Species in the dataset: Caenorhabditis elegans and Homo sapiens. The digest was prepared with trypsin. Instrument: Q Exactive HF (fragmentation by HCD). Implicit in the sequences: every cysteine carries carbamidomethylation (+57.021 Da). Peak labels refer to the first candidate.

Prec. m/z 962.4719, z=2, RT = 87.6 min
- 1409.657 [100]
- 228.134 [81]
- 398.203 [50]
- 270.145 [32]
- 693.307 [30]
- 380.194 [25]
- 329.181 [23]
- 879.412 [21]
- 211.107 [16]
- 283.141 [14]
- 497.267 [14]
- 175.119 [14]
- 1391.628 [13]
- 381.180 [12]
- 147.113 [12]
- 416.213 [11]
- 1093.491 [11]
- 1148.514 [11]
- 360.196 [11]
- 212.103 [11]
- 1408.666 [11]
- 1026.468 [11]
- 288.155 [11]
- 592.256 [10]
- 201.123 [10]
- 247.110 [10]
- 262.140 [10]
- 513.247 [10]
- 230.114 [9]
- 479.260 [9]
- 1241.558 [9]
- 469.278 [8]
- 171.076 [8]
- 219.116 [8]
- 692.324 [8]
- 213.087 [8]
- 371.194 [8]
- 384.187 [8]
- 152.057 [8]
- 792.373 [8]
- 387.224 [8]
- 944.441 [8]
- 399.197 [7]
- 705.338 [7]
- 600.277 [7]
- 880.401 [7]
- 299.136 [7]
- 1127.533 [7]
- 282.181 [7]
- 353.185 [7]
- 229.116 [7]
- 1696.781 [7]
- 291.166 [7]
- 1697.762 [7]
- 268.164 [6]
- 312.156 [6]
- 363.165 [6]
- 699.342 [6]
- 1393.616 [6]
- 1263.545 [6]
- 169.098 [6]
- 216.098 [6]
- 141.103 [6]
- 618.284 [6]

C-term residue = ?
Residue: lysine (K).

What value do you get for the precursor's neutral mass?
1922.929 Da, obtained as 2 × (m/z − 1.00728).

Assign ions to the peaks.
147.113 → y1 +K
262.140 → y2 +N[+0.9840]
592.256 → y6
693.307 → y7 +T
792.373 → y8 +V
879.412 → y9 +S
1026.468 → y10 +F
1127.533 → y11 +T
1241.558 → y12 +N
1409.657 → y14 +PA
705.338 → y14++
1696.781 → y17 +TSV
228.134 → b2 +VQ
329.181 → b3 +T
416.213 → b4 +S
1391.628 → y14-H2O
211.107 → b2-NH3
312.156 → b3-NH3
398.203 → b4-H2O
497.267 → b5-H2O
141.103 → int PA-CO
169.098 → int PA
201.123 → int VT
212.103 → int QT-H2O
216.098 → int NT
230.114 → int QT
268.164 → int VPA
270.145 → int TSV-H2O
283.141 → int PAN
288.155 → int TSV
363.165 → int NTF
384.187 → int PANT
618.284 → int PANTFS

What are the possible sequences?
VQTSVPANTFSVTGSADN[+0.9840]K (near certain, 99%)

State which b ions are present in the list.
b2, b3 and b4.

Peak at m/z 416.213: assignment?
Ion: b4. m/z: 416.213. Corresponds to the first 4 residues (VQTS), charge 1+.